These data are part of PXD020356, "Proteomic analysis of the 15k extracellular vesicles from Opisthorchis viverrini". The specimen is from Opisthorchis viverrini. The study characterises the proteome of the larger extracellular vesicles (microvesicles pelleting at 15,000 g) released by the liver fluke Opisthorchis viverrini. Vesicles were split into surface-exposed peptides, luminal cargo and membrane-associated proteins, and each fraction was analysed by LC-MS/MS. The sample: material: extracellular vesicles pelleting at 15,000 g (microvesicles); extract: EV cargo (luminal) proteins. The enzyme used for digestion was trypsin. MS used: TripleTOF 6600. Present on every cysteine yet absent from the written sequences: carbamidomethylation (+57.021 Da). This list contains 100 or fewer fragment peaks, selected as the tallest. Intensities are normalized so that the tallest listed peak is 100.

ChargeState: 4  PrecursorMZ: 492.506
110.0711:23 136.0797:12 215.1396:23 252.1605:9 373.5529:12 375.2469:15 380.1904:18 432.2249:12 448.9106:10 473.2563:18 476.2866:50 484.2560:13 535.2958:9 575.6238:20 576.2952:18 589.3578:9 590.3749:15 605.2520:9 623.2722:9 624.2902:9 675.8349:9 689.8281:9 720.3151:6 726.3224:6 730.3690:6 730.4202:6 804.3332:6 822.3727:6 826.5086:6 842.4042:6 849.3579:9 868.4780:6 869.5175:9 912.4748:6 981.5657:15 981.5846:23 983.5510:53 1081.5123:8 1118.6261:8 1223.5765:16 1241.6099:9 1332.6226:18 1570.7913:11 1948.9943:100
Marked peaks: 110.0711 = Imm-H, 215.1396 = a2, 373.5529 = y10(3+), 380.1904 = b3, 448.9106 = y12(3+), 476.2866 = y4, 575.6238 = y15(3+), 589.3578 = y5, 605.2520 = b5-18, 623.2722 = b5, 689.8281 = b12(2+), 720.3151 = b6, 849.3579 = b7, 868.4780 = y8, 981.5846 = y9, 1081.5123 = b9-18, 1118.6261 = y10, 1223.5765 = b11-18, 1241.6099 = b11, 1570.7913 = y14-17
Putative peptide: ELHENPEHIAAHITSLR
Conf.: 0.99
Monoisotopic mass: 1966.0021 Da
Neutral mass: 1965.995 Da
Residues the ladder does not order: E1-L2, E4-N5, T14-R17